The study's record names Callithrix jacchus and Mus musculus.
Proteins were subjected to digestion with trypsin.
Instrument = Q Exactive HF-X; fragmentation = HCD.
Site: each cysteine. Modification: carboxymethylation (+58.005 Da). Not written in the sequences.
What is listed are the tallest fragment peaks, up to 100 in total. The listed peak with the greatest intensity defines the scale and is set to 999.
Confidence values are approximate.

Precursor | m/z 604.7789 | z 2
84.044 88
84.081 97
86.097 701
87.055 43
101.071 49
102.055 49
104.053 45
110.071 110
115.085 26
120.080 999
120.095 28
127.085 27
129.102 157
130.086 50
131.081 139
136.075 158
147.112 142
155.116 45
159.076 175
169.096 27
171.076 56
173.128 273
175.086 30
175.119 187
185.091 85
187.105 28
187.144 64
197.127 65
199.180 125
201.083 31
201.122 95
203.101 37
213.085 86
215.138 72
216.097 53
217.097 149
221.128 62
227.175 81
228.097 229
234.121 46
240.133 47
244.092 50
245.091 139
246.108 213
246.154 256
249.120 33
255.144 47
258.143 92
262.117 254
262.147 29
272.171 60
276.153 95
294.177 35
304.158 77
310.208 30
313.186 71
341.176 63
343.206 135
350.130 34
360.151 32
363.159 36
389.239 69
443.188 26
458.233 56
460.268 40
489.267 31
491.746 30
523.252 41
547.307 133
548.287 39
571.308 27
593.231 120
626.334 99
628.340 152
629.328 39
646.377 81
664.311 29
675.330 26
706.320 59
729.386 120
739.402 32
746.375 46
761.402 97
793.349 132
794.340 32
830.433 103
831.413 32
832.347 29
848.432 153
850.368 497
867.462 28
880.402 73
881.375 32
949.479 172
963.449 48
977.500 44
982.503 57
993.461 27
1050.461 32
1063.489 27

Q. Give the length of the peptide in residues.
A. 12 residues.

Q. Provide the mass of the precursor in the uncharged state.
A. Result 1207.543 Da; calc: (m/z − 1.00728) × 2.

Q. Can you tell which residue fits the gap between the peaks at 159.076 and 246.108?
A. With a residue mass of 87.032, serine (S) matches the gap of 87.032.

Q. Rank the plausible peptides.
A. SASIGSLCADAR
Match probability: 99%

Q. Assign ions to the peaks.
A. {"y1": 175.119, "y2": 246.154, "y5": 593.231, "y6": 706.320, "y7": 793.349, "y8": 850.368, "y9": 963.449, "b2": 159.076, "b3": 246.108, "y8-H2O": 832.347, "b3-H2O": 228.097, "b4-H2O": 341.176, "a2": 131.081, "int. SIG-H2O": 240.133, "int. SIG": 258.143, "imm. L/I": 86.097}